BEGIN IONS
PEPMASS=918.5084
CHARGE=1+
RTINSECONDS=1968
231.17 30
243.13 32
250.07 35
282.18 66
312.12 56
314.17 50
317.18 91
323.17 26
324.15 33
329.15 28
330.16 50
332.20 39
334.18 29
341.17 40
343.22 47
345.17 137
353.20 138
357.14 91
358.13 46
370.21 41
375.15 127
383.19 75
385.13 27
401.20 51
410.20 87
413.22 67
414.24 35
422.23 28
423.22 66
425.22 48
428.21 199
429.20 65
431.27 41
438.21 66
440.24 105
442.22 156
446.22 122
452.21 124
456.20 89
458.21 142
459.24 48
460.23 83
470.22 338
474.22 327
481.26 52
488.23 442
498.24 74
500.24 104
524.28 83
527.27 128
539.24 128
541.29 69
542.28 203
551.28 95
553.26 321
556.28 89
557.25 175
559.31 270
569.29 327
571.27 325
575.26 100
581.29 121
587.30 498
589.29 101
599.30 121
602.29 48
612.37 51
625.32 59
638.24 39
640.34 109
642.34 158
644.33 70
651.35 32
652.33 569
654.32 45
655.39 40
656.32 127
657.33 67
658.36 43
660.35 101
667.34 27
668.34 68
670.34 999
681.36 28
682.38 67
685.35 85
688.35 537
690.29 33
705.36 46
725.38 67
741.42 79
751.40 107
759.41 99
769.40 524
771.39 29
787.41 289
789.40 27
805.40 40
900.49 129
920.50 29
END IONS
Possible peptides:
- LESSAVTVL (good, 95%)
Formula: C40H71N9O15; Monoisotopic mass: 917.5070 Da; Precursor mass error: -6.4 ppm; Matched intensity: 42%; From protein: Protein SON (SON, P18583); Protein positions: 1360-1368; Taxon: Homo sapiens
Assigned peaks: 231.17 is y2 | 243.13 is b2 | 330.16 is b3 | 345.17 is int SSAV | 375.15 is int ESSA | 431.27 is y4 | 460.23 is a5 | 470.22 is b5-H2O | 488.23 is b5 | 559.31 is a6 | 569.29 is b6-H2O | 587.30 is b6 | 658.36 is y7-H2O | 660.35 is a7 | 670.34 is b7-H2O | 688.35 is b7 | 759.41 is a8 | 769.40 is b8-H2O | 787.41 is b8 | 805.40 is y8 | 900.49 is precursor-H2O

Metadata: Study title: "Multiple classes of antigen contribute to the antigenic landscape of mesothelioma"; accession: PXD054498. Sampled organism(s): Homo sapiens. Sample details: material: pleural effusion cells; clinical group: epithelioid malignant pleural mesothelioma; extract: HLA class I peptides (W6/32 immunoprecipitation). Enzyme field: none; sample not digested. These spectra were measured on Bruker Daltonics timsTOF series.